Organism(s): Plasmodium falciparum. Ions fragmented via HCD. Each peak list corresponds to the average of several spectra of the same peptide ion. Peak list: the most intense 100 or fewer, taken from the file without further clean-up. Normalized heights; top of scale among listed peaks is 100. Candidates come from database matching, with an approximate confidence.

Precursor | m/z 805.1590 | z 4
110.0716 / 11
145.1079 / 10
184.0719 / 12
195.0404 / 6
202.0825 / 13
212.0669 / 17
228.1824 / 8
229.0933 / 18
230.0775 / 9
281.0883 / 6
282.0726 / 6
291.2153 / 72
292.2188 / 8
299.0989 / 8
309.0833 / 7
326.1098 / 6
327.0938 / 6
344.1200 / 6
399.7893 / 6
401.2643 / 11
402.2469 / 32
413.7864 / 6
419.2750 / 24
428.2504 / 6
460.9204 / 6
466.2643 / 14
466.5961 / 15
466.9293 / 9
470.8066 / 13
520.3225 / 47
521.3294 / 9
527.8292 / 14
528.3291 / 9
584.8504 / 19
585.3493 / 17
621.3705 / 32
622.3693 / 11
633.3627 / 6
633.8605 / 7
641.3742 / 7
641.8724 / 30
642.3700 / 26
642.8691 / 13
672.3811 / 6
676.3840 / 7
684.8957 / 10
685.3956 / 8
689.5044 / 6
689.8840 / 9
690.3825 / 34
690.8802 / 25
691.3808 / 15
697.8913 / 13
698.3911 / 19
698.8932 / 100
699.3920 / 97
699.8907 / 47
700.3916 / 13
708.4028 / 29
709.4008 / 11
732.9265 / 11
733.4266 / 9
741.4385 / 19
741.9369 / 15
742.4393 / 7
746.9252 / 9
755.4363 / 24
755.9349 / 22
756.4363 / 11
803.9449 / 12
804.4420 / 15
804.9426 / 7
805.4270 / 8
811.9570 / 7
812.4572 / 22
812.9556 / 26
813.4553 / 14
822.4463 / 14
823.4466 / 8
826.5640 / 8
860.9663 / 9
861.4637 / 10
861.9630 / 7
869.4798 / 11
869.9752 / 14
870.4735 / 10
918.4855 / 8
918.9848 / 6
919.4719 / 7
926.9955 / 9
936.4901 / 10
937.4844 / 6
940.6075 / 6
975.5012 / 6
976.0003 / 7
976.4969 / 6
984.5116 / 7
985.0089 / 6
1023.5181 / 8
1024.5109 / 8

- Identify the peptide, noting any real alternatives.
  (+144.10)-K(+144.10)K(+144.10)HNNNNNINNNDNNSNNSTTQK(+144.10)
Estimated confidence: 0.99
Competing matches: none

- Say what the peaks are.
  110.0716 = imm. H | 145.1079 = whole tag | 184.0719 = internal NS-H2O | 202.0825 = internal NS | 229.0933 = internal NN | 230.0775 = internal ND | 291.2153 = y1 | 292.2188 = y1 iso1 | 344.1200 = internal NND | 401.2643 = y2-H2O | 402.2469 = y2-NH3 | 413.7864 = b3 2+ | 419.2750 = y2 | 428.2504 = b7 3+ | 466.2643 = b8 3+ | 466.5961 = b8 3+ iso1 | 466.9293 = b8 3+ iso2 | 470.8066 = b4 2+ | 520.3225 = y3 | 521.3294 = y3 iso1 | 527.8292 = b5 2+ | 528.3291 = b5 2+ iso1 | 584.8504 = b6 2+ | 585.3493 = b6 2+ iso1 | 621.3705 = y4 | 622.3693 = y4 iso1 | 633.3627 = b7-NH3 2+ | 633.8605 = b7-NH3 2+ iso1 | 641.8724 = b7 2+ | 642.3700 = b7 2+ iso1 | 642.8691 = b7 2+ iso2 | 689.5044 = b2 | 689.8840 = b8-H2O 2+ | 698.8932 = b8 2+ | 699.3920 = b8 2+ iso1 | 699.8907 = b8 2+ iso2 | 700.3916 = b8 2+ iso3 | 708.4028 = y5 | 709.4008 = y5 iso1 | 746.9252 = b9-NH3 2+ | 755.4363 = b9 2+ | 755.9349 = b9 2+ iso1 | 756.4363 = b9 2+ iso2 | 812.4572 = b10 2+ | 812.9556 = b10 2+ iso1 | 813.4553 = b10 2+ iso2 | 822.4463 = y6 | 823.4466 = y6 iso1 | 826.5640 = b3 | 860.9663 = b11-NH3 2+ | 861.4637 = b11-NH3 2+ iso1 | 861.9630 = b11-NH3 2+ iso2 | 869.4798 = b11 2+ | 869.9752 = b11 2+ iso1 | 870.4735 = b11 2+ iso2 | 918.4855 = y7-H2O | 936.4901 = y7 | 937.4844 = y7 iso1 | 940.6075 = b4 | 975.5012 = b13-NH3 2+ | 976.0003 = b13-NH3 2+ iso1 | 976.4969 = b13-NH3 2+ iso2 | 1023.5181 = y8 | 1024.5109 = y8 iso1

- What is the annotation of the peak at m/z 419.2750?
  The peak at m/z 419.2750 belongs to y2, i.e. the last 2 residues (QK), charge 1+.

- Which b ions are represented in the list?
  b2, b3, b4, b5, b6, b7, b8, b9, b10 and b11.

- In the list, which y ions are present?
  y1, y2, y3, y4, y5, y6, y7 and y8.